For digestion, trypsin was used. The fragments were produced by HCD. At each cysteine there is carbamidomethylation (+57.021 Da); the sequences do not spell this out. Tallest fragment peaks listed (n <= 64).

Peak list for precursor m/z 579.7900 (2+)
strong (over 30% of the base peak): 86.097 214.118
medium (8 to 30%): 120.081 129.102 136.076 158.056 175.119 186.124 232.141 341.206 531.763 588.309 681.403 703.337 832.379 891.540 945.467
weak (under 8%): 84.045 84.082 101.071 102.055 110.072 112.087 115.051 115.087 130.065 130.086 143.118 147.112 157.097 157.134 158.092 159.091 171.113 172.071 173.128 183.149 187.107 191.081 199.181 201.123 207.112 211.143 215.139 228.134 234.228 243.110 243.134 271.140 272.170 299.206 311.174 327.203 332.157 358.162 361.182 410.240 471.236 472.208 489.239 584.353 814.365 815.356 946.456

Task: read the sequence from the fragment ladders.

The precursor at m/z 579.7900 with charge 2+ has a neutral mass of 1157.565 Da.

The y ions, taken from the C-terminus, build up from water plus a proton (19.018):
y1 175.119: +156.101 = R
y2 232.141: +57.022 = G
y3 361.182: +129.041 = E
y4 489.239: +128.057 = Q
y5 588.309: +99.070 = V
y6 703.337: +115.028 = D
y7 832.379: +129.042 = E
y8 945.467: +113.088 = L/I
From the final y ion to the full peptide (MH+): 213.11 = possibly G + R, or N + V (order not shown)

Reading from the N-terminal end, the b series starts at a proton (1.007):
b2 214.118: +213.111 = possibly G + R, or N + V (order not shown)
b3 327.203: +113.085 = L/I

Sequence with mass gaps: (213.111 Da)LEDVQEGR. I and L are not distinguished.

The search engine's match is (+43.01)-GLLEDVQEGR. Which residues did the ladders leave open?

(+43.01)-GL weighs 213.111, for the gap of 213.111.
Calculated mass 1157.568 Da; observed 1157.565 Da.

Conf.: 0.99
Ion assignments: y1 at 175.119, y2 at 232.141, y3 at 361.182, y4 at 489.239, y5 at 588.309, y6 at 703.337, y7 at 832.379, y8 at 945.467, b2 at 214.118, b3 at 327.203, y1-NH3 at 158.092, y4-H2O at 471.236, y4-NH3 at 472.208, y7-H2O at 814.365, y7-NH3 at 815.356, a2 at 186.124, a3 at 299.206, int. LE-CO at 215.139, int. VQ at 228.134, int. LE at 243.134, int. LED at 358.162, immonium E-H2O at 84.045, immonium L/I at 86.097, immonium Q at 101.071, immonium E at 102.055, immonium R-NH3 at 112.087